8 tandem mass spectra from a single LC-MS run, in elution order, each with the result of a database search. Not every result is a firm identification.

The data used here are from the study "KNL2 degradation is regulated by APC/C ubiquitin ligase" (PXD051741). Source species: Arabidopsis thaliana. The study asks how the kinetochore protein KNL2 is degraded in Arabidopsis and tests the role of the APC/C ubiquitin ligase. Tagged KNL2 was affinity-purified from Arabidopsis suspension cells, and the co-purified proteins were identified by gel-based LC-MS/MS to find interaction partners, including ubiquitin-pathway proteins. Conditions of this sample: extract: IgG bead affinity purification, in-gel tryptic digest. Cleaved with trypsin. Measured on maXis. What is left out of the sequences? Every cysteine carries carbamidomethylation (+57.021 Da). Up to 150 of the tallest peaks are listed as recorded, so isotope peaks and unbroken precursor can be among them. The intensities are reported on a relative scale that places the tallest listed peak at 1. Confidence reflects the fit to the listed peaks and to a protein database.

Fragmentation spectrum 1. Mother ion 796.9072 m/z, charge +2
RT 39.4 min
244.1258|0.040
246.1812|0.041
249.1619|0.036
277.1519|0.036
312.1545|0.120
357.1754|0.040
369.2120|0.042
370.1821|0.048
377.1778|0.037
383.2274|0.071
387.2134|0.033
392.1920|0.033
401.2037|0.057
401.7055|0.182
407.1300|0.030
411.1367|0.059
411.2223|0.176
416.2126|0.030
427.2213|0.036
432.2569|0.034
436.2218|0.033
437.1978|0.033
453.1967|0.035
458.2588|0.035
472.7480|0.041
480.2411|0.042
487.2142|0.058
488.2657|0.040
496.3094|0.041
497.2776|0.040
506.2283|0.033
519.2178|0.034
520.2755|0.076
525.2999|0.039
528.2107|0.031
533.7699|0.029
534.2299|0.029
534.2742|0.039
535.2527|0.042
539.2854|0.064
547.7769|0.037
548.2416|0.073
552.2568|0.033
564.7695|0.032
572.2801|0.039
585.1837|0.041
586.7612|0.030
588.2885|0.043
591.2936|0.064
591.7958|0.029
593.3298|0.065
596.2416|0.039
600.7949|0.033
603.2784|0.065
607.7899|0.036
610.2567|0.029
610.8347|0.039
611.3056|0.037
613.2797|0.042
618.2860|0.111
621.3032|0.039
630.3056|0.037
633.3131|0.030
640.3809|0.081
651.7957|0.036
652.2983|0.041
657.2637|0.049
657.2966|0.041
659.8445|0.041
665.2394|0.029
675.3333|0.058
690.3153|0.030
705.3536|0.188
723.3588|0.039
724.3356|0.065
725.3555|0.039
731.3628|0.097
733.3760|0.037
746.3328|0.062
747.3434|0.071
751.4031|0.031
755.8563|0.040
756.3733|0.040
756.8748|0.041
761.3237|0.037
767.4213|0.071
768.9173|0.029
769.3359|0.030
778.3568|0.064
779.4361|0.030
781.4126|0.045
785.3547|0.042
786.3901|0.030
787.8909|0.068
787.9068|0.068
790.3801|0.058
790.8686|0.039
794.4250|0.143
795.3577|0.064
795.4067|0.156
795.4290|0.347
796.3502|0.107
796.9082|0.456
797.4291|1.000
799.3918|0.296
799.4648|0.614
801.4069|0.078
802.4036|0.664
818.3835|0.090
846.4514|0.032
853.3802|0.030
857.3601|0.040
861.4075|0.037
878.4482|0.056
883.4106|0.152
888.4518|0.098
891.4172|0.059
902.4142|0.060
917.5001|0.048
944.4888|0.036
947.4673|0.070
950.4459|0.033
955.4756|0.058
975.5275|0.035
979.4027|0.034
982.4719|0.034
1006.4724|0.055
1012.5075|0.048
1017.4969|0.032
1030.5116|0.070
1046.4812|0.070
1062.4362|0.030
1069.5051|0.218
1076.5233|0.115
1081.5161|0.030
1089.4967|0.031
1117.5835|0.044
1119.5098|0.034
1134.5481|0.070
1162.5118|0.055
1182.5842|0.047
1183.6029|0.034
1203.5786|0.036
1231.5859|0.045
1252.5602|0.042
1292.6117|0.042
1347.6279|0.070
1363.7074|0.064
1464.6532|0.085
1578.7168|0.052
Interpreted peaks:
m/z 246.1812: y2
m/z 312.1545: b3
m/z 383.2274: a4
m/z 411.2223: b4
m/z 458.2588: y4
m/z 488.2657: b9(2+)
m/z 535.2527: y9(2+)
m/z 593.3298: b6-H2O
m/z 607.7899: b11-H2O(2+)
m/z 618.2860: y5
m/z 746.3328: y6
m/z 787.9068: prec-H2O(2+)
m/z 796.9082: prec(2+)
m/z 883.4106: y7
m/z 975.5275: b9
m/z 982.4719: y8
m/z 1069.5051: y9
m/z 1182.5842: y10
m/z 1347.6279: b12
Potential peptides:
* (+26)-LGDVISVHQCPDVK (0.35)
Precursor neutral mass: 1591.800 Da

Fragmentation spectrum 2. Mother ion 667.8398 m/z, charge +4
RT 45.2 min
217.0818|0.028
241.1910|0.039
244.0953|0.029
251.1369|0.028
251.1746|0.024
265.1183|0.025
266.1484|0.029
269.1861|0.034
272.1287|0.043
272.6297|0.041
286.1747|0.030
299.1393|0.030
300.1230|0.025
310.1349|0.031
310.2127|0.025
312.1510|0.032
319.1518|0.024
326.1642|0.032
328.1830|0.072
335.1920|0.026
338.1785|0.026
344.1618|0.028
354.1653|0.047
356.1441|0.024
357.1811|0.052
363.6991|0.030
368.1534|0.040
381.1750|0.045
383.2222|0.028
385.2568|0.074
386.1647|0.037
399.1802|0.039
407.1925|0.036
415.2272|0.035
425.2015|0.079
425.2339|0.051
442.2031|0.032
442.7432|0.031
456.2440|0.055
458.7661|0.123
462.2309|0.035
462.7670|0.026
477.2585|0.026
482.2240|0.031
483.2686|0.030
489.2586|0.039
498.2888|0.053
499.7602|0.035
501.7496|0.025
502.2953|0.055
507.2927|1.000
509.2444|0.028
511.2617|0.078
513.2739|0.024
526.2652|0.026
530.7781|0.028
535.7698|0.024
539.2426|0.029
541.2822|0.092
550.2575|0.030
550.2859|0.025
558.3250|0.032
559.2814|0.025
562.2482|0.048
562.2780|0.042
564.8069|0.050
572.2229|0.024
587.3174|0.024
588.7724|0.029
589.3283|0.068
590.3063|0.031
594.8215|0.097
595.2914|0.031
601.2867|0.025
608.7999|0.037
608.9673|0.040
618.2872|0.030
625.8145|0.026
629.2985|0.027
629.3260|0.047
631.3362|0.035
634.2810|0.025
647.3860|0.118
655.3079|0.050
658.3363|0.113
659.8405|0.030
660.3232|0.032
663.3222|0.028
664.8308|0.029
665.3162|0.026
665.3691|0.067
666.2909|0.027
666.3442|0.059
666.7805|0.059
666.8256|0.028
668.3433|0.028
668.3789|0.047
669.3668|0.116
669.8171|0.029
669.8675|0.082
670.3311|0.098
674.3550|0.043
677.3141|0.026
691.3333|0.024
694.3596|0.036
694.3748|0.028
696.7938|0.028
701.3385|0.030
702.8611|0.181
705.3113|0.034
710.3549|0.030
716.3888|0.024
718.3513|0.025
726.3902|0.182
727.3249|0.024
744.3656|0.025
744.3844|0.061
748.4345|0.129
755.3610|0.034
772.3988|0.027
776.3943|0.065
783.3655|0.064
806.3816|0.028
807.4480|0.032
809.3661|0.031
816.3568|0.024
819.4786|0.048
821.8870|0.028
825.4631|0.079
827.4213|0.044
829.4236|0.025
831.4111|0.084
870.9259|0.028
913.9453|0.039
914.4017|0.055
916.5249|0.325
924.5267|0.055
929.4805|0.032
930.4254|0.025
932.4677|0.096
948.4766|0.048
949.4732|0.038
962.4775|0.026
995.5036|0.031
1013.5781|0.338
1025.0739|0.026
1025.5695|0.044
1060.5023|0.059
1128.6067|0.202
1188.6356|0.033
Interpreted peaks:
m/z 363.6991: y7(2+)
m/z 456.2440: b8-H2O(2+)
m/z 462.7670: y9(2+)
m/z 483.2686: a4
m/z 499.7602: b9-H2O(2+)
m/z 502.2953: y5
m/z 511.2617: b4
m/z 550.2859: b10-H2O(2+)
m/z 559.2814: b10(2+)
m/z 589.3283: y6
m/z 594.8215: y11(2+)
m/z 658.3363: b5
m/z 702.8611: y13(2+)
m/z 726.3902: y7
m/z 776.3943: y14(2+)
m/z 807.4480: y8-H2O
m/z 825.4631: y8
m/z 924.5267: y9
m/z 929.4805: b8
m/z 1025.5695: y10
m/z 1188.6356: y11
Potential peptides:
* PIYHFLGTSTFSEYTVVHSGQVAK (0.99)
Modifications: none; Bond coverage: 12 of 23; Precursor neutral mass: 2667.330 Da

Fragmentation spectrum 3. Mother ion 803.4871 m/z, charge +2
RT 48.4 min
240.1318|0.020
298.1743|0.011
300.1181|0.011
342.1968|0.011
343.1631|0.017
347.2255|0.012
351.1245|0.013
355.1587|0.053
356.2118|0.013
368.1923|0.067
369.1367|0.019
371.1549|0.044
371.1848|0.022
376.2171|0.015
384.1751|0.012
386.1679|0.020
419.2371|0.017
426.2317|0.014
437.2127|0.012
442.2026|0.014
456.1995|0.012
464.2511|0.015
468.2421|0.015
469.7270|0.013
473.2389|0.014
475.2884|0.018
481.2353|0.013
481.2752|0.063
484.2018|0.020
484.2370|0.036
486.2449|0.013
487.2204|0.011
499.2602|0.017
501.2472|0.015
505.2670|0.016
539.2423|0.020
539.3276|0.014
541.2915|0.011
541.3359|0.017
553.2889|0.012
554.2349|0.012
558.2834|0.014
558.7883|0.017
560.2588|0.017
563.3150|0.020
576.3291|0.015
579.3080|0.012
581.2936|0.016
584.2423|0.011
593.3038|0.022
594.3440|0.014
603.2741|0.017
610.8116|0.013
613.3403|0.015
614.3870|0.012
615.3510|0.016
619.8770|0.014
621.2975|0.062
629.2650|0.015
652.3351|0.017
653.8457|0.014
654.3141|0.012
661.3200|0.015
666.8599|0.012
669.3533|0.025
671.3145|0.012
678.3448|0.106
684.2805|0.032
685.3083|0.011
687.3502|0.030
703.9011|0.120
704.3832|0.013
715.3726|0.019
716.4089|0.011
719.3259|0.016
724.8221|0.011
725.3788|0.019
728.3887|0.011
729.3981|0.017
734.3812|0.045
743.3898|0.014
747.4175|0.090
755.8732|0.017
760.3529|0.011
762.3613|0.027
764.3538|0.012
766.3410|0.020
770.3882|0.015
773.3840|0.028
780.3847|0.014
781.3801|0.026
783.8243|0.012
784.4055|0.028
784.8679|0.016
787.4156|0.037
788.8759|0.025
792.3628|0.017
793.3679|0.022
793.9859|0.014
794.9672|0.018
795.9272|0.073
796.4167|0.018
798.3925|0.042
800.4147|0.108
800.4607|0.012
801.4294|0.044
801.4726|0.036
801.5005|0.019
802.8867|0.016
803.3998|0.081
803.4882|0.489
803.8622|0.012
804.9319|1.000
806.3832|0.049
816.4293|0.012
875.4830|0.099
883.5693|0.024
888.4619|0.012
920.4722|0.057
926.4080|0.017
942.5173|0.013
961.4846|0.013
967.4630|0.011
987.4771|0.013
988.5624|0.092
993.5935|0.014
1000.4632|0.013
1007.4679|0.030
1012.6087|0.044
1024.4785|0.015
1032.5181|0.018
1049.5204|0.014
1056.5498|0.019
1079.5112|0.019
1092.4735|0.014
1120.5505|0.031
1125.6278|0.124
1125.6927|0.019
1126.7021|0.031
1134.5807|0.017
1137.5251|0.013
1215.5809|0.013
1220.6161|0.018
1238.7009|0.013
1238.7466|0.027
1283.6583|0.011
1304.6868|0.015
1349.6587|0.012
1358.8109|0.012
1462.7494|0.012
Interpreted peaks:
m/z 240.1318: b2
m/z 347.2255: y3
m/z 368.1923: b3
m/z 464.2511: b4-NH3
m/z 481.2752: b4
m/z 614.3870: y6
m/z 794.9672: prec-NH3(2+)
m/z 803.4882: prec(2+)
m/z 883.5693: y8
m/z 1012.6087: y9
m/z 1125.6927: y10
m/z 1358.8109: b12
Potential peptides:
* (+26)-VNQLIEIRPGIVTK (0.30)
Precursor neutral mass: 1604.960 Da

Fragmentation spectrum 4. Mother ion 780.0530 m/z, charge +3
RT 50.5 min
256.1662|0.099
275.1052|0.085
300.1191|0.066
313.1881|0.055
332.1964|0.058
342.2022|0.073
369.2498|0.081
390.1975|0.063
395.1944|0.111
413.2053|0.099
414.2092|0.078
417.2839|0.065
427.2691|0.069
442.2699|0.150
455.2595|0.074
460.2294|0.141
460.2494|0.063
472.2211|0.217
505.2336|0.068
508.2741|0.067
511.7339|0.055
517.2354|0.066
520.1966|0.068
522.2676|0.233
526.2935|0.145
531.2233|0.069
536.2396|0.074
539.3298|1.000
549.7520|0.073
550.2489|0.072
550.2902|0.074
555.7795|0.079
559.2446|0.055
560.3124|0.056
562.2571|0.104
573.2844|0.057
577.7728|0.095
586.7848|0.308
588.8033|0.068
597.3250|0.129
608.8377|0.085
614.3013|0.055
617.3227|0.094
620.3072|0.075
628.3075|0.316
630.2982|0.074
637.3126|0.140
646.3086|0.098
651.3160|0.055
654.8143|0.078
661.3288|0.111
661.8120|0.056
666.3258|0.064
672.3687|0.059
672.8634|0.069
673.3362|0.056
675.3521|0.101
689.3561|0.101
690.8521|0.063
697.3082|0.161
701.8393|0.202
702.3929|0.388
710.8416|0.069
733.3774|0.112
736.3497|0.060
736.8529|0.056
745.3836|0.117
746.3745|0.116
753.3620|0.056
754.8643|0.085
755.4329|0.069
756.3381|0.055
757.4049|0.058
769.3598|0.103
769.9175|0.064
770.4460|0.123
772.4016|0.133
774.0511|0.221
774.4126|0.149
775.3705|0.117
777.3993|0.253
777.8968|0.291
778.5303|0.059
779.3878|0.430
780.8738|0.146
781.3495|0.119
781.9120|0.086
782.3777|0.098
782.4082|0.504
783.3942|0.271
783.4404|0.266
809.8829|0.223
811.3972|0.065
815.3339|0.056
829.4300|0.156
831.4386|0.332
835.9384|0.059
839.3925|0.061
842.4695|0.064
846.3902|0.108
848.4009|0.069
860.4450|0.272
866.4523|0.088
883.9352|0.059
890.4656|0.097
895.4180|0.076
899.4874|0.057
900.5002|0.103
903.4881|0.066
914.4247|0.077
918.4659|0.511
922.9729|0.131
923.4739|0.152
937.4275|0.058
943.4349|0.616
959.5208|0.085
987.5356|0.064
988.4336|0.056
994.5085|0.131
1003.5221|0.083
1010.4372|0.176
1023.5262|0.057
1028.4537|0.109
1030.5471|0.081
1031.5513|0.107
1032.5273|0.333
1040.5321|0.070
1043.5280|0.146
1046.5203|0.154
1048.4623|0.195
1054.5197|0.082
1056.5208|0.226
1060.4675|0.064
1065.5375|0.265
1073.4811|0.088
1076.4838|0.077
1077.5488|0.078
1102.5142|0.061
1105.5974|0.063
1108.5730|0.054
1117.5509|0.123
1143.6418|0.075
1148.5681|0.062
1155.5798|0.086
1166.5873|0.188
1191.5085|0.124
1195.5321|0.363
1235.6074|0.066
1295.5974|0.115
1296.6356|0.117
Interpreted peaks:
m/z 275.1052: b2
m/z 522.2676: b9(2+)
m/z 539.3298: y5
m/z 586.7848: b10(2+)
m/z 628.3075: b11-H2O(2+)
m/z 637.3126: b11(2+)
m/z 701.8393: b12-H2O(2+)
m/z 702.3929: y6
m/z 710.8416: b12(2+)
m/z 774.0511: prec-H2O(3+)
m/z 809.8829: b14-H2O(2+)
m/z 831.4386: y7
m/z 918.4659: y8
m/z 1023.5262: y18-H2O(2+)
m/z 1032.5273: y18(2+)
m/z 1043.5280: b9
m/z 1065.5375: y9
m/z 1108.5730: b10-CH4SO
m/z 1148.5681: y10-H2O
m/z 1166.5873: y10
Potential peptides:
* (ac)-MTPTKPM(ox)VVETFSEYPPLGR (0.35)
Precursor neutral mass: 2337.137 Da

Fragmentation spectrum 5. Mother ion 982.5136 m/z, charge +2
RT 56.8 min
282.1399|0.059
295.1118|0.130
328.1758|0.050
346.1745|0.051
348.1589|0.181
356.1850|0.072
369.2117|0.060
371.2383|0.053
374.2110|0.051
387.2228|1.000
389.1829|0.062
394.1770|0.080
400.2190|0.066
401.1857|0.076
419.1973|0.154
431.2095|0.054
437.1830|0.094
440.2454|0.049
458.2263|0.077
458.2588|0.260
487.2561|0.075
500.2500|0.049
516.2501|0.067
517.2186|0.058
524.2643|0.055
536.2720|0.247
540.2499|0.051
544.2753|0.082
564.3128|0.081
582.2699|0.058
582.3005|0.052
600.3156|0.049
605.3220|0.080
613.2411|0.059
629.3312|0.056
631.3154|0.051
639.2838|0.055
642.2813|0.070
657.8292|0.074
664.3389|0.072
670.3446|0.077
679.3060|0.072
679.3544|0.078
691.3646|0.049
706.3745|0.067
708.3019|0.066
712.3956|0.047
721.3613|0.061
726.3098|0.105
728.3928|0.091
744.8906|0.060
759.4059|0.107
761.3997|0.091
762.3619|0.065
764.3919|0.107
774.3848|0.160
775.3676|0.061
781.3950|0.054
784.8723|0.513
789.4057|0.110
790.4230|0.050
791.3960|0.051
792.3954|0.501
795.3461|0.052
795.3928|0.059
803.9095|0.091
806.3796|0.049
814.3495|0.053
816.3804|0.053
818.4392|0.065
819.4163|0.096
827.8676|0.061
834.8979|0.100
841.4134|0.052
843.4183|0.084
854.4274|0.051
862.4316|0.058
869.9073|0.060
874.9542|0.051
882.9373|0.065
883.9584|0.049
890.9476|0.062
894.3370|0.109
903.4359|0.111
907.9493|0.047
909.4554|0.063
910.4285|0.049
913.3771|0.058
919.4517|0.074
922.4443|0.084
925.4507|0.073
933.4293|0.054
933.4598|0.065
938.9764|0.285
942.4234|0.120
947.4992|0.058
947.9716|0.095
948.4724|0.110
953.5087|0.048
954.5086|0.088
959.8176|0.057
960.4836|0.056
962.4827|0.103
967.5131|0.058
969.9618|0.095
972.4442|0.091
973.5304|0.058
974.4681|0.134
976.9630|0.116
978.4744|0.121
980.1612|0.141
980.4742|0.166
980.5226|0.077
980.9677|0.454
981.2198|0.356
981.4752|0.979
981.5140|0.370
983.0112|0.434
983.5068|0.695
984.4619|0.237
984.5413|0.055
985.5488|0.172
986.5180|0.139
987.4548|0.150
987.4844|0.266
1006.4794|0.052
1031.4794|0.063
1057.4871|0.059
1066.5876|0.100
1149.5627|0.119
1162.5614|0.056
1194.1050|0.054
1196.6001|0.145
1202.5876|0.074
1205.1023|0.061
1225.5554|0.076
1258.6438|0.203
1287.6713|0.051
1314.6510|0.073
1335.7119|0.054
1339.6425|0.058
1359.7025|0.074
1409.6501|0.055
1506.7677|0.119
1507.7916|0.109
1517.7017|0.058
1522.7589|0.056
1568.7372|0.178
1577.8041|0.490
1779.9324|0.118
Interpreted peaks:
m/z 369.2117: y4-H2O
m/z 387.2228: y4
m/z 401.1857: internal PGM(ox)V
m/z 440.2454: y5-H2O
m/z 458.2588: y5
m/z 500.2500: internal PGM(ox)VV
m/z 605.3220: y6
m/z 631.3154: b6
m/z 706.3745: y7
m/z 759.4059: b7
m/z 789.4057: b15(2+)
m/z 1258.6438: b12
m/z 1359.7025: b13
m/z 1506.7677: b14
m/z 1577.8041: b15
Potential peptides:
* VETGMIKPGM(ox)VVTFAPTGL (0.75)
Precursor neutral mass: 1963.013 Da

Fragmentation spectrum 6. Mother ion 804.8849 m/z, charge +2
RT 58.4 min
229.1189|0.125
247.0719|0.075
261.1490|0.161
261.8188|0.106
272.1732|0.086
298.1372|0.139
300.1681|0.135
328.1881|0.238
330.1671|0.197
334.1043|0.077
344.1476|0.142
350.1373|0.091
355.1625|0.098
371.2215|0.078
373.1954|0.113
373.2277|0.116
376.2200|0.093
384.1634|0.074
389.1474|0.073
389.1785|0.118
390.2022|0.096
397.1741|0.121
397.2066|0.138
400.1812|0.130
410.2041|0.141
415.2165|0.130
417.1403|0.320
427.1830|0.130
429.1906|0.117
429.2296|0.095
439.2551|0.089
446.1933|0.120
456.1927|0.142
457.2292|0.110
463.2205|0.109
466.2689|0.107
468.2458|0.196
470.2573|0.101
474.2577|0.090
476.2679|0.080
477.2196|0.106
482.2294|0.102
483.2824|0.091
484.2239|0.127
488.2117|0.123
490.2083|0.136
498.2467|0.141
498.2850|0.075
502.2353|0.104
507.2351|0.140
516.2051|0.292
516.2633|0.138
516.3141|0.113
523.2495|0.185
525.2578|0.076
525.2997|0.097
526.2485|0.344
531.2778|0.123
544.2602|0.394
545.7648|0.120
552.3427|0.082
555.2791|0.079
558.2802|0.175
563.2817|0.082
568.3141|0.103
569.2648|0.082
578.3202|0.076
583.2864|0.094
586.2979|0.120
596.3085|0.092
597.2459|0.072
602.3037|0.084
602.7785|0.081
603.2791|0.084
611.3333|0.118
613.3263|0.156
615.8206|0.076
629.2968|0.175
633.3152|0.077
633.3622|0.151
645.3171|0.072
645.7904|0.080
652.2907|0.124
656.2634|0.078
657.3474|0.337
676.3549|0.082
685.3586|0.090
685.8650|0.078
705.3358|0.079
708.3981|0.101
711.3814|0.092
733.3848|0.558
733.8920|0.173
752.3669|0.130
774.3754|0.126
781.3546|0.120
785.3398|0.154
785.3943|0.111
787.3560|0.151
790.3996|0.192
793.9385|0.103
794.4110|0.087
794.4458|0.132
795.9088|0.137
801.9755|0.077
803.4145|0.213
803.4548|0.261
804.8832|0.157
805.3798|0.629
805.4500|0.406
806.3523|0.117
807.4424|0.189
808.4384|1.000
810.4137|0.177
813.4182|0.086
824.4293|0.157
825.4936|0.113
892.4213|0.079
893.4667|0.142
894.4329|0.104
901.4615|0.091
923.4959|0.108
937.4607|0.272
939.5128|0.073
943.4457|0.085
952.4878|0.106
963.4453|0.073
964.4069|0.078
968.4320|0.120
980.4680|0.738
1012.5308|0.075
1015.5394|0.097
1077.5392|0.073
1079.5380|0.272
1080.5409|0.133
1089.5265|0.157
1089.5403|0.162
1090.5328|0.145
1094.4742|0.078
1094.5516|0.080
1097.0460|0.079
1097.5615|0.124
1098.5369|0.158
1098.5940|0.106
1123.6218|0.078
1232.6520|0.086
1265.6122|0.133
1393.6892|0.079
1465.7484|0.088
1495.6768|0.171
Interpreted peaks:
m/z 229.1189: b2
m/z 344.1476: b3
m/z 482.2294: y8-NH3(2+)
m/z 523.2495: y4
m/z 531.2778: y9-H2O(2+)
m/z 629.2968: b5
m/z 633.3152: y10(2+)
m/z 652.2907: y5
m/z 804.8832: prec(2+)
m/z 963.4453: y8-NH3
m/z 980.4680: y8
m/z 1079.5380: y9
m/z 1080.5409: y9+i
m/z 1265.6122: y10
m/z 1495.6768: y12
Potential peptides:
* IN(deam)DWVSLQENFDK (0.70)
Precursor neutral mass: 1607.755 Da

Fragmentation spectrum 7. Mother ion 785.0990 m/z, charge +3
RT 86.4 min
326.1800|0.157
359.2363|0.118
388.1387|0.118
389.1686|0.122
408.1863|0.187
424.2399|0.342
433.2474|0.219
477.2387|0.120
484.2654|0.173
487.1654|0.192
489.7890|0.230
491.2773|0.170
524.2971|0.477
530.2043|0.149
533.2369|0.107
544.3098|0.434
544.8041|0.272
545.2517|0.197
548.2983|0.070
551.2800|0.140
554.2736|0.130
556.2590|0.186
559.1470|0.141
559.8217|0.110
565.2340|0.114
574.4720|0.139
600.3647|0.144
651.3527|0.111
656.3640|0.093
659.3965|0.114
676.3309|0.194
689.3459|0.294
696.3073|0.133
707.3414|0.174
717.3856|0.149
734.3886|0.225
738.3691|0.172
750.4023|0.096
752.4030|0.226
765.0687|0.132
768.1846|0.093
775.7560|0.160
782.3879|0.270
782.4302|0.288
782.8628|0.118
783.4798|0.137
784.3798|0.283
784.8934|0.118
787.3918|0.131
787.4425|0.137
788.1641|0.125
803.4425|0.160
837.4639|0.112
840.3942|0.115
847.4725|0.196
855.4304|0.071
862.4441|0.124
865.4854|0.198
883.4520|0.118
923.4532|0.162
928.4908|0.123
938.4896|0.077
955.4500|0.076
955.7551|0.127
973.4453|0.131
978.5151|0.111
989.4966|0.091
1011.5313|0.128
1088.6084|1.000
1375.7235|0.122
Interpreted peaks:
m/z 359.2363: y3
m/z 544.8041: y9(2+)
m/z 651.3527: b6
m/z 734.3886: b7-H2O
m/z 752.4030: b7
m/z 847.4725: b8-H2O
m/z 865.4854: b8
m/z 1088.6084: y9
m/z 1375.7235: y12
Potential peptides:
* (ac)-MAPPLVTLLSAEPEIQYVALR (0.30)
Precursor neutral mass: 2352.275 Da

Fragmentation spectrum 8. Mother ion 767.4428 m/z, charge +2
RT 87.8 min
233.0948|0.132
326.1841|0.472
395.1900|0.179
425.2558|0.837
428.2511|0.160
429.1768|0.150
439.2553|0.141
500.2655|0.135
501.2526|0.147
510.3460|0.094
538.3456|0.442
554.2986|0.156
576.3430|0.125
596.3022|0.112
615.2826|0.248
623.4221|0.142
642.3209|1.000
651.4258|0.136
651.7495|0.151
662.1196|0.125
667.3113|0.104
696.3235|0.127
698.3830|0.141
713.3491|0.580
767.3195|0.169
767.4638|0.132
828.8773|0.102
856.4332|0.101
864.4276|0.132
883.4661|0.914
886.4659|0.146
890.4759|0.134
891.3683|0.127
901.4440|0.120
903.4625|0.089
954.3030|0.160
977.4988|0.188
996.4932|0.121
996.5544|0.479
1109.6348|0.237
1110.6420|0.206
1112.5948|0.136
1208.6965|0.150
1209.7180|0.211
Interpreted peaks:
m/z 326.1841: b2
m/z 425.2558: b3
m/z 510.3460: a4
m/z 538.3456: b4
m/z 642.3209: y6
m/z 651.4258: b5
m/z 696.3235: y7-NH3
m/z 713.3491: y7
m/z 883.4661: y9
m/z 996.5544: y10
m/z 1109.6348: y11
m/z 1110.6420: y11+i
m/z 1208.6965: y12
Potential peptides:
* (+26)-WLVLIGIAPGSPER (0.40)
Precursor neutral mass: 1532.871 Da